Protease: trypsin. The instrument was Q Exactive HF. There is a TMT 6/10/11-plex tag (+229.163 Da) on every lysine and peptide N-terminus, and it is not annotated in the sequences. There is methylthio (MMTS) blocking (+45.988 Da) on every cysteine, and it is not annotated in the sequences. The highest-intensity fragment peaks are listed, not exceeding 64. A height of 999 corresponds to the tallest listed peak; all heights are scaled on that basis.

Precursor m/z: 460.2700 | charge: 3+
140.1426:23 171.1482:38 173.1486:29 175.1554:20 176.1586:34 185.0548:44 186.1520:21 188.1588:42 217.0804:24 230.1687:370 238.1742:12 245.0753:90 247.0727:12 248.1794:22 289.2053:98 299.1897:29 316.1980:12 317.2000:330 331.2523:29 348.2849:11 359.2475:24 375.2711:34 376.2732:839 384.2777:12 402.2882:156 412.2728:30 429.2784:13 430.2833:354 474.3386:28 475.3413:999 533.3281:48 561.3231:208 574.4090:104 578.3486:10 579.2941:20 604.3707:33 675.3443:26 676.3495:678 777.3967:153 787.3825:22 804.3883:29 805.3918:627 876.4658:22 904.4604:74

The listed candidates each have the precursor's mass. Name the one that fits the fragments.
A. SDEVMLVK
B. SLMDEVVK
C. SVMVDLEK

B
Matched b and y fragment ions: 5 for A, 10 for B and 2 for C.

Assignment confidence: 99%
Peak labels: 217.0804 -> int. DE-CO, 230.1687 -> cleaved tag, 238.1742 -> y2^2, 245.0753 -> int. DE, 247.0727 -> int. MD, 289.2053 -> a1, 317.2000 -> b1, 359.2475 -> y1-NH3, 376.2732 -> y1, 402.2882 -> a2, 412.2728 -> b2-H2O, 430.2833 -> b2, 475.3413 -> y2, 533.3281 -> a3, 561.3231 -> b3, 574.4090 -> y3, 676.3495 -> b4, 777.3967 -> a5, 787.3825 -> b5-H2O, 805.3918 -> b5, 876.4658 -> a6, 904.4604 -> b6